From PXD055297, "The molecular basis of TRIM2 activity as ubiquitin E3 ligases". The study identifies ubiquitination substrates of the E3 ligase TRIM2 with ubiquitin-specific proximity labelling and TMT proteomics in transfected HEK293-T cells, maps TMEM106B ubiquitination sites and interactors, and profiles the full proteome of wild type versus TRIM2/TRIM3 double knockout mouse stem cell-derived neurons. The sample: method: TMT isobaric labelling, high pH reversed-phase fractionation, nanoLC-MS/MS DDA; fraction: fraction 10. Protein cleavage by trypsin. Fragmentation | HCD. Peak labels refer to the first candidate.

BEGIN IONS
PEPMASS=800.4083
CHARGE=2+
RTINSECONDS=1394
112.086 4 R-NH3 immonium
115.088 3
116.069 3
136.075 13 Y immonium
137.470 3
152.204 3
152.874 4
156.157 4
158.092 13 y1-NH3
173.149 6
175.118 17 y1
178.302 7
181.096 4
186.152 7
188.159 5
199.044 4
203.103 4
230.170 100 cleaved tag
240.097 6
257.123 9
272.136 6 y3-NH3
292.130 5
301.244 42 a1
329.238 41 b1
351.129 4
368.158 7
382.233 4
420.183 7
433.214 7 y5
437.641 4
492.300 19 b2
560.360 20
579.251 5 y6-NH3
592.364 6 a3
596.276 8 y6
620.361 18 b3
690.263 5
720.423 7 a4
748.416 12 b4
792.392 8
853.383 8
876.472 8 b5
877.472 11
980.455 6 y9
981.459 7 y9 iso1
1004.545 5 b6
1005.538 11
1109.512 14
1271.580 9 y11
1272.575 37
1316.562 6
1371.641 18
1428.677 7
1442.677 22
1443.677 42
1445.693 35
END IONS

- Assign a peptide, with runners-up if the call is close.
  * (tmt)-VYQQQQYGSGGR, 0.99

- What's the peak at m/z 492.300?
  The ion b2 accounts for m/z 492.300: the first 2 residues (VY), charge 1+.